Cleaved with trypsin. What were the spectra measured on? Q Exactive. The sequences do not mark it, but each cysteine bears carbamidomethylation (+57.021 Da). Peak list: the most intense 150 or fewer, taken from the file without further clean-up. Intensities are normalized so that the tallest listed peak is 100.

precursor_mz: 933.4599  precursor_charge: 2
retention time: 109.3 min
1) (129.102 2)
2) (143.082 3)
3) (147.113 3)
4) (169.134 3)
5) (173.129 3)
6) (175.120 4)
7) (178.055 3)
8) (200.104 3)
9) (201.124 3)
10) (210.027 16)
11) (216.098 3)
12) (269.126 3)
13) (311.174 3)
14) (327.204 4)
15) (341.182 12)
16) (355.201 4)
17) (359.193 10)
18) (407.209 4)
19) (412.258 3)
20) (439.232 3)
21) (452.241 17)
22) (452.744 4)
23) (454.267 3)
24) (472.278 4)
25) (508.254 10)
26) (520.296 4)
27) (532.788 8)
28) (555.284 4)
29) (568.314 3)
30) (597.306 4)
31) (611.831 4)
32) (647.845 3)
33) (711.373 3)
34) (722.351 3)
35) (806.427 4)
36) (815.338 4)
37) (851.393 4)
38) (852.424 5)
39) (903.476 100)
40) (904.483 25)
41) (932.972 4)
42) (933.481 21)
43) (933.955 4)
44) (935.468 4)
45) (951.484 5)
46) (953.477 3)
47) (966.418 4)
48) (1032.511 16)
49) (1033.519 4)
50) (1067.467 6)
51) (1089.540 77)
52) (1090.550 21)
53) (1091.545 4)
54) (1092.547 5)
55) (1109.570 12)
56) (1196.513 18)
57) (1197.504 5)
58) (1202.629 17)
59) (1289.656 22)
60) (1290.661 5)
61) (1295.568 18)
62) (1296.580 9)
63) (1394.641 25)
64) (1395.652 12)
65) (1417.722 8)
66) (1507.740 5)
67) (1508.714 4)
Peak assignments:
y1 +R 175.120
y4 +GFE 508.254
y6 +VD 722.351
y7 +E 851.393
y8 +D 966.418
y9 +T 1067.467
y10 +E 1196.513
y11 +V 1295.568
y12 +V 1394.641
y13 +I 1507.740
b4 359.193
b5 +I 472.278
b4-H2O 341.182
b5-H2O 454.267
y11 13C 1296.580
y12 13C 1395.652
Candidates, best first:
- GTSLIVVETDEVDGFER: confident
Chemical formula: C80H128N20O31 | Monoisotopic mass: 1864.9054 Da | Precursor mass error: -0.1 ppm | Share of listed intensity explained: 23% | Backbone bonds with an ion: 10 of 16 | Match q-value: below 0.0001 | Neutral mass: 1864.905 Da | Stretches of unproven order: G1-L4, V12-D13, G14-E16